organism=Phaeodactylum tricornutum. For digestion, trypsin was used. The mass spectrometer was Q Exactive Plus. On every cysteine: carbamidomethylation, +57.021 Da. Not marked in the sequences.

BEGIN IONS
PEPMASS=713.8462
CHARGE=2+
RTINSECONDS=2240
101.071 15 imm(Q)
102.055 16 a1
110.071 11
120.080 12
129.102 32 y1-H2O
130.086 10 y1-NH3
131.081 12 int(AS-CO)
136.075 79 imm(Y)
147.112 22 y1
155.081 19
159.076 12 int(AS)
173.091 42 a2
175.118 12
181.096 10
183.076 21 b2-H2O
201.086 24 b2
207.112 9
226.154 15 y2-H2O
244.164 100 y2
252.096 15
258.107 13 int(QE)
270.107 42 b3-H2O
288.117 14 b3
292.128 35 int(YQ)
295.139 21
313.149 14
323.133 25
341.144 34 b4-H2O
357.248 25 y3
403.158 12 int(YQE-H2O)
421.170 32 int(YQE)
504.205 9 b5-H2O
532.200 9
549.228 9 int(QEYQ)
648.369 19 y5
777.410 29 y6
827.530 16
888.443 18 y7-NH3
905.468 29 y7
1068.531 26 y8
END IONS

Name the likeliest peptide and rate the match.
EASAYQEYQLPK
Est. probability: 0.99